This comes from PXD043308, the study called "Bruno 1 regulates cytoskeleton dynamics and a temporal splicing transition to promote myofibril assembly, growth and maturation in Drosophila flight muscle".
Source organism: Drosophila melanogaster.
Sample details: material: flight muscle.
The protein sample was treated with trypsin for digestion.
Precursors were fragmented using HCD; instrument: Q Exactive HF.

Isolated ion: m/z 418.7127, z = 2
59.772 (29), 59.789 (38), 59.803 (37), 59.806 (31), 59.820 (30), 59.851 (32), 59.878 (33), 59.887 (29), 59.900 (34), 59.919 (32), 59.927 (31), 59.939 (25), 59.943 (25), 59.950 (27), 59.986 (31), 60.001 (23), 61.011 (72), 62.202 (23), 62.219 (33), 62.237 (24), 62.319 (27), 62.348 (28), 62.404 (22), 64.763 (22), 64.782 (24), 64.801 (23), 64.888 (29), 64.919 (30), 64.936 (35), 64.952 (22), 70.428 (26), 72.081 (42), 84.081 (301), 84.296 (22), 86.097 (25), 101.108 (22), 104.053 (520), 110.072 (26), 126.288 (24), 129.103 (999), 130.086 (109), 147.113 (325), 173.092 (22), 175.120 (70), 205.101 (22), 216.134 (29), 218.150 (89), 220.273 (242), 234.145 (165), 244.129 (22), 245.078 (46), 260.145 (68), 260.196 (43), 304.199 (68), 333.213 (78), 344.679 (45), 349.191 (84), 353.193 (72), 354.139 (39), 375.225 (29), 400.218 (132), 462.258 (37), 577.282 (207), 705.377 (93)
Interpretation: MKDEVSK
Certainty: firm, 99%
Mods: none; Mass error: -0.1 ppm; Bonds covered: 6 of 6; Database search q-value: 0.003
What each peak is:
m/z 129.103: y1-H2O
m/z 104.053: imm. M
m/z 147.113: y1
m/z 84.081: imm. K-NH3
m/z 577.282: y5
m/z 234.145: y2
m/z 130.086: y1-NH3
m/z 705.377: y6
m/z 333.213: y3
m/z 353.193: y6^2+
m/z 260.145: b2
m/z 344.679: y6-NH3^2+
m/z 72.081: imm. V
m/z 462.258: y4
m/z 216.134: y2-H2O
m/z 101.108: imm. K